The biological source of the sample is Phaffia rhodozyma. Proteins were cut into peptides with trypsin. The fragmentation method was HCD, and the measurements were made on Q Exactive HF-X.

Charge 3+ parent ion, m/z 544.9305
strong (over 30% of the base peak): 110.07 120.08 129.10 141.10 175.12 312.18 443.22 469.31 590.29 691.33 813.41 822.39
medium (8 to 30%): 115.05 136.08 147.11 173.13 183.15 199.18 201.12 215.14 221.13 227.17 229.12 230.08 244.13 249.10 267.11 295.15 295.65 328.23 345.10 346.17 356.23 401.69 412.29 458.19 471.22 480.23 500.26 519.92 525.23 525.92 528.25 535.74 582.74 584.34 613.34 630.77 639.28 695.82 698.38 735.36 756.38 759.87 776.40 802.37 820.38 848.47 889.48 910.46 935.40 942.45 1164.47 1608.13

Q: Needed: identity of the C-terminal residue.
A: R (arginine).

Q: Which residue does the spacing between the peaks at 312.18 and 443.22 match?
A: Between the peaks lies a gap of 131.04, matching methionine (M), for which the residue mass is 131.04.

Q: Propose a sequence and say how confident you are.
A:
* K[GG]LIDNDETFMHR (confidence 99%)

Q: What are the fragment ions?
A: y1 +R (175.12) | y2 +H (312.18) | y3 +M (443.22) | y4 +F (590.29) | y4(2+) (295.65) | y5 +T (691.33) | y5(2+) (346.17) | y6 +E (820.38) | y7 +D (935.40) | y8(2+) +N (525.23) | y9 +D (1164.47) | y9(2+) (582.74) | y10(2+) +I (639.28) | y11(2+) +L (695.82) | b2 +K[GG]L (356.23) | b3 +I (469.31) | b4 +D (584.34) | b5 +N (698.38) | b6 +D (813.41) | b7 +E (942.45) | y2-NH3 (295.15) | y6-H2O (802.37) | y6-H2O(2+) (401.69) | y10-NH3(2+) (630.77) | a2 (328.23) | internal LI-CO (199.18) | internal ID-CO (201.12) | internal LI (227.17) | internal ID (229.12) | internal DN (230.08) | internal DND (345.10) | internal IDND (458.19) | imm. H (110.07) | imm. F (120.08)

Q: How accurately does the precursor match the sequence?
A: The mass error is -1.8 ppm, as the calculated m/z is 544.9315.

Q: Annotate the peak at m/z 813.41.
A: m/z 813.41 is assigned as b6, that is, the first 6 residues (KLIDND), charge 1+.

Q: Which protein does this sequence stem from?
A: Mfs monosaccharide transporter (A0A0F7ST99), residues 513 to 524.